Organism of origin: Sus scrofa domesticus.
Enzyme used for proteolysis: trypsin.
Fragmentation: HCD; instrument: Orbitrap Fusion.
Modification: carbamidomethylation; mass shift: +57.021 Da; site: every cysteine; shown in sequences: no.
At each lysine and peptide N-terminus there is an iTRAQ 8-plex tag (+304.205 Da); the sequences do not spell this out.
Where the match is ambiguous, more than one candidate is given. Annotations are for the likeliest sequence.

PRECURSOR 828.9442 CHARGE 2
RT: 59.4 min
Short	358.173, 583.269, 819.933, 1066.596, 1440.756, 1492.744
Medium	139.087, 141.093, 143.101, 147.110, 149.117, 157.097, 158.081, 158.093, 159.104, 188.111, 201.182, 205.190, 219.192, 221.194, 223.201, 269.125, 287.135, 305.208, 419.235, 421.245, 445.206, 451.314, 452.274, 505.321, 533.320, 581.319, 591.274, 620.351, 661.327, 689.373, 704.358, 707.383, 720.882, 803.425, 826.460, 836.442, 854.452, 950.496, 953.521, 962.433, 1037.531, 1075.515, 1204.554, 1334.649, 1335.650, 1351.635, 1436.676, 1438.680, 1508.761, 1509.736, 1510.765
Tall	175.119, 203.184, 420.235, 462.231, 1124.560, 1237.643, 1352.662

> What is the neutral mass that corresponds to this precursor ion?
The value is 1655.874 Da, the product of (m/z − 1.00728) and 2.

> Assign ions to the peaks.
- y1-NH3, 158.09
- y1, 175.12
- y2-NH3, 287.14
- y3-NH3, 358.17
- b1, 420.24
- y4-NH3, 445.21
- y4, 462.23
- a2, 505.32
- b2, 533.32
- y5, 591.27
- b3, 620.35
- b4-H2O, 689.37
- y6, 704.36
- b4, 707.38
- y7, 803.43
- precursor-H2O++, 819.93
- a5, 826.46
- b5-H2O, 836.44
- b5, 854.45
- y8, 950.50
- b6, 953.52
- y9, 1037.53
- b7, 1066.60
- y10, 1124.56
- y11, 1237.64

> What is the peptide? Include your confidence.
* DISSFVIESAER [0.99]